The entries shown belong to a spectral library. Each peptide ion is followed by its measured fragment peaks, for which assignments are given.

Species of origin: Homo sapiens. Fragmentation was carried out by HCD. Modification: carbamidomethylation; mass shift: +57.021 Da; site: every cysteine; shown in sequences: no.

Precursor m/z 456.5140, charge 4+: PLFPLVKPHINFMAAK
110.072|0.07 = H immonium
120.081|0.61 = F immonium
129.102|0.80 = y1-18
130.086|0.26 = y1-17
147.113|0.22 = y1
183.149|0.81 = a2
211.144|1.00 = b2
218.150|0.20 = y2
228.170|0.08 = int. VK
233.165|0.21
234.123|0.07
235.119|0.25 = int. PH
245.128|0.07 = int. FP
289.186|0.21 = y3
310.212|0.09 = int. PLV
336.713|0.10
358.212|0.46 = b3
363.213|0.08 = int. KPH
410.247|0.08
419.588|0.15 = b11^3
420.222|0.13
450.278|0.07
462.292|0.07
466.244|0.10 = y8^2
489.284|0.23 = y13^3
514.771|0.23 = y9^2
515.266|0.14
523.809|0.10
540.352|0.07 = a5
567.296|0.15 = y5
568.351|0.07 = b5
575.368|0.08
578.818|0.08 = y10^2
628.355|0.10 = y11^2
672.418|0.31 = int. PLVKPH
681.338|0.27 = y6
733.421|0.13 = y13^2
794.423|0.12 = y7
1028.533|0.29 = y9
1046.607|0.08
Certainty: 99%

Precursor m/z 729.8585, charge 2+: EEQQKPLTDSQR
129.102|0.10
175.119|0.08 = y1
239.114|0.02
239.150|0.07
240.097|0.05
240.134|0.07
241.082|0.07 = b2-18
257.124|0.07 = int. QQ
257.162|0.02 = int. QK
351.128|0.02
351.168|0.02
369.139|0.15 = b3-18
386.167|0.02 = int. EQQ
387.151|0.05 = b3
390.209|0.17 = y3
404.175|0.02
497.197|0.03 = b4-18
505.236|0.05 = y4
515.206|0.06 = b4
583.303|0.02
591.816|0.04 = y10-18^2
592.310|0.08 = y10-17^2
606.281|0.04 = y5
665.352|0.02
697.321|0.02
708.963|0.02
709.082|0.02
712.341|0.03
719.368|0.02 = y6
720.550|0.05
720.756|0.02
720.856|0.13 = p-18^2
721.357|0.17 = p-17^2
799.401|0.02 = y7-17
816.419|1.00 = y7
818.417|0.05
823.414|0.02
944.513|0.17 = y8
1072.588|0.09
1274.586|0.02
Certainty: 99%